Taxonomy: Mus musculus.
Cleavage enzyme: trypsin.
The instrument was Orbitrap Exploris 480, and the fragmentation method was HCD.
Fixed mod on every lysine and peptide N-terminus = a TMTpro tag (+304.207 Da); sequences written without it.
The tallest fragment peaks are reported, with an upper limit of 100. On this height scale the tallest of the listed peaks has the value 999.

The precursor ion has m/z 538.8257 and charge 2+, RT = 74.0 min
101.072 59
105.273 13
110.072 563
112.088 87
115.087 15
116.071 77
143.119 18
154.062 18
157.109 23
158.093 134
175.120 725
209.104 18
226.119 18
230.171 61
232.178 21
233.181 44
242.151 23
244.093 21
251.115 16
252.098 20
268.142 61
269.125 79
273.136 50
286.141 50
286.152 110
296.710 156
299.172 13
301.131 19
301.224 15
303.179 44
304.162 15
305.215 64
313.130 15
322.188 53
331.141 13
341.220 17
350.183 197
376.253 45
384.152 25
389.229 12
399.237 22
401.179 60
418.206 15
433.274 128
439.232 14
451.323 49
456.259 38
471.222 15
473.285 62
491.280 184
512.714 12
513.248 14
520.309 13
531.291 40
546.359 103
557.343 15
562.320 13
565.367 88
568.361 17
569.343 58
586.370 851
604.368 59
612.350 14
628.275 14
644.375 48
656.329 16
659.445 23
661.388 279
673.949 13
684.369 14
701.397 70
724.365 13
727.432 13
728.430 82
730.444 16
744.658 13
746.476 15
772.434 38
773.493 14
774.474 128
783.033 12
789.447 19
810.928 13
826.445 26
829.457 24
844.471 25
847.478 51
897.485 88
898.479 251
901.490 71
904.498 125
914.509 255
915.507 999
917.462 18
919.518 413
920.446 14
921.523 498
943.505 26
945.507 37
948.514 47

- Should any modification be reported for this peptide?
  No, there is none to report.

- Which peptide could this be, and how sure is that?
  ADLGLQR
Est. probability: 0.99

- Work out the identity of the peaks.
  imm(Q)	101.07
imm(R-17)	112.09
y_1-18	157.11
y_1-17	158.09
y_1	175.12
internal DLG	286.14
y_2-17	286.15
internal GLQ	299.17
y_2	303.18
cleaved tag	305.22
b_1	376.25
y_3-17	399.24
y_4-17	456.26
y_4	473.29
b_2	491.28
y_5-17	569.34
y_5	586.37
b_3	604.37
b_4	661.39
y_6-17	684.37
y_6	701.40
a_5	746.48
b_5	774.47

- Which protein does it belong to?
  Unconventional myosin-Id (Myo1d, Q5SYD0), residues 815 to 821.

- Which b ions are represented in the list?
  b1, b2, b3, b4 and b5.